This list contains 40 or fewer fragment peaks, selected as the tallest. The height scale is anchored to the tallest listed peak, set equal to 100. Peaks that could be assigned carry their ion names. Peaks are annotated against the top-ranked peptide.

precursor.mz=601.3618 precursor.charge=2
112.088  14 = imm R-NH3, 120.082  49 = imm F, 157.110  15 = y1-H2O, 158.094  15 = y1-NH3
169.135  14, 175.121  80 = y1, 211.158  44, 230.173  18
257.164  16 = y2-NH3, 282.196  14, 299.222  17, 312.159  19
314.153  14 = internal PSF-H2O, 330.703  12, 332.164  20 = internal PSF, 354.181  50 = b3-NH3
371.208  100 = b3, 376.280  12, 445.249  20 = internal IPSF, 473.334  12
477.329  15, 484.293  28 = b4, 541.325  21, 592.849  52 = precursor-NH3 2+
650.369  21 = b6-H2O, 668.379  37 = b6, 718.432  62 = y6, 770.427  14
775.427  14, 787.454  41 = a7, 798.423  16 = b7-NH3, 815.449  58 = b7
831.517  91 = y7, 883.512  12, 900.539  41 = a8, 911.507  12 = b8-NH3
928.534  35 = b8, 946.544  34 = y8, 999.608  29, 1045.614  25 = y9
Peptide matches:
- RVDIPSFLVR (0.99)
Chemical formula: C55H92N16O14
Precursor error: +9.3 ppm
Cleavages seen: 8 of 9
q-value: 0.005
Source protein: Small ribosomal subunit protein uS4 (rpsD, B8G1Z3)
Location: 132-141
Taxon: Desulfitobacterium hafniense
Observed mass: 1200.709 Da

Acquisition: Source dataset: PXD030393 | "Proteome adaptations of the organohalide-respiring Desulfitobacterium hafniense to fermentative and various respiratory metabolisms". Sample source (organism): Desulfitobacterium hafniense DCB-2. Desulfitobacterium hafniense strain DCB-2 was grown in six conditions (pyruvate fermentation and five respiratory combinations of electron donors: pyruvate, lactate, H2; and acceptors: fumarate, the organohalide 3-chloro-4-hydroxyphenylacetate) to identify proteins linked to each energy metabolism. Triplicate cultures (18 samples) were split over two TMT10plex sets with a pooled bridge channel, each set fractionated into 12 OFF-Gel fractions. The sample: strain: DCB-2; material: cells; extract: OFF-Gel peptide fraction; fraction: 12. Proteins were proteolysed with trypsin. The measurements used Orbitrap Fusion Lumos as the mass spectrometer and HCD for fragmentation.